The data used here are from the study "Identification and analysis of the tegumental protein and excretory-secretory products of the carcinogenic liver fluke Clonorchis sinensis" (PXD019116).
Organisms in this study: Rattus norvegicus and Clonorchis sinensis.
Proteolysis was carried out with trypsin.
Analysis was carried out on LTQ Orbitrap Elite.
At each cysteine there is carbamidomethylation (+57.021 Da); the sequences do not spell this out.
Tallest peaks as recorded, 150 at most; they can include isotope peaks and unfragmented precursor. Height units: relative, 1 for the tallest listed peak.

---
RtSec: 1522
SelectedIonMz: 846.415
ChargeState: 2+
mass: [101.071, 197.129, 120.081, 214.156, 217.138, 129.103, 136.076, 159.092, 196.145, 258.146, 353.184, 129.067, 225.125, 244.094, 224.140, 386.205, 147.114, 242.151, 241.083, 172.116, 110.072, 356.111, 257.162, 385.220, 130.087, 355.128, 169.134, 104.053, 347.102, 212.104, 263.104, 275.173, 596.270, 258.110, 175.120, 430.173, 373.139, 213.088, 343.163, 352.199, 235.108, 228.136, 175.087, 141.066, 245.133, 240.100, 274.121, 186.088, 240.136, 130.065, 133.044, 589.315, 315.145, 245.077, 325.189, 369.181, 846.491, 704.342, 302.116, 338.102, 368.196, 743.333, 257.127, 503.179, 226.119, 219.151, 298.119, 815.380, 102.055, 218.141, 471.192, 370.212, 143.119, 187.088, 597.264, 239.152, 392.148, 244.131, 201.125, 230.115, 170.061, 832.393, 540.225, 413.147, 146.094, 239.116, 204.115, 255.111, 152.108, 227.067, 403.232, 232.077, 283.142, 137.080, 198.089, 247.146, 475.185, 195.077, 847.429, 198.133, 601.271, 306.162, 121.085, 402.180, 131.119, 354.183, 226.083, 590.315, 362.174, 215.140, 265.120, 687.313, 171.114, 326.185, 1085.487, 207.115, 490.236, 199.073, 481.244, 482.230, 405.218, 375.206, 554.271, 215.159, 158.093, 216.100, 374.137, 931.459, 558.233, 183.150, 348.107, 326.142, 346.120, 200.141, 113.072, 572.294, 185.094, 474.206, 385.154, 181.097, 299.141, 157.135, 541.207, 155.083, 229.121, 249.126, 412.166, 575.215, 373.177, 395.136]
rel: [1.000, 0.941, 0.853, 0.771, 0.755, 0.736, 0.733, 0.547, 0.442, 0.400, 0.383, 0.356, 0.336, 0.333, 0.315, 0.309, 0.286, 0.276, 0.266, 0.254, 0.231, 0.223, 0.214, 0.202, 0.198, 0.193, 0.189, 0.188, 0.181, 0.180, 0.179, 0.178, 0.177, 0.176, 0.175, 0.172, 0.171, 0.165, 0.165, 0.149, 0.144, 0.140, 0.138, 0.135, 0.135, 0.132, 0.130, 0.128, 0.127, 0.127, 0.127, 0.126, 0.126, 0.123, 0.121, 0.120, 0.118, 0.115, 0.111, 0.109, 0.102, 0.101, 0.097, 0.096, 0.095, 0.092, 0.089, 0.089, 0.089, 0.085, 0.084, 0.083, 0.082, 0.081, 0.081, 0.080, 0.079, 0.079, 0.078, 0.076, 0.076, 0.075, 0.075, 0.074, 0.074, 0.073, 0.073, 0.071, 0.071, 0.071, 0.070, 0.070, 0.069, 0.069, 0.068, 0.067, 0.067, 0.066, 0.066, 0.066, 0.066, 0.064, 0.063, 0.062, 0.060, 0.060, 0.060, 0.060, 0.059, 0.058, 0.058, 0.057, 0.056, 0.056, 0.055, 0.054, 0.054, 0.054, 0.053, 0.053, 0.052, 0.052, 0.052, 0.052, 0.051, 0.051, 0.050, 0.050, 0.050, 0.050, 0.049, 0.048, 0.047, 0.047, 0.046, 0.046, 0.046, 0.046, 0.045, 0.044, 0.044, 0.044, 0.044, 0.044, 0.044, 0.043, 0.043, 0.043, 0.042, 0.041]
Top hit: QLQEDFVQDWQQK
Estimated confidence: 0.99
Chemical formula: C75H110N20O25
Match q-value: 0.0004
From protein: Tegument antigen (CSKR_108225, A0A8T1MSG8)
Precursor neutral mass: 1690.815 Da
Marked peaks: a1+ (101.071), immonium E (102.055), immonium F (120.081), immonium F iso1 (121.085), y1-H2O+ (129.103), y1-NH3+ (130.087), y1+ (147.114), immonium W (159.092), a2+ (214.156), a2+ iso1 (215.159), b2-H2O+ (224.140), b2-NH3+ (225.125), b2+ (242.151), y2-H2O+ (257.162), y2-NH3+ (258.146), y2+ (275.173), int(VQD) (343.163), b3-H2O+ (352.199), b3-NH3+ (353.184), int(QED-H2O) (355.128), int(DFV) (362.174), b3+ (370.212), int(QED) (373.139), int(EDF-H2O) (374.137), int(FVQ) (375.206), y3-H2O+ (385.220), y3-NH3+ (386.205), int(EDF) (392.148), y3+ (403.232), int(QDW) (430.173), b4-H2O+ (481.244), b4-NH3+ (482.230), int(DFVQ) (490.236), int(QDWQ) (558.233), y4-NH3+ (572.294), y4+ (589.315), y4+ iso1 (590.315), b5-H2O+ (596.270), y5-NH3+ (687.313), y5+ (704.342), b6-H2O+ (743.333), y6-NH3+ (815.380), y6+ (832.393), y7+ (931.459), b9-H2O+ (1085.487)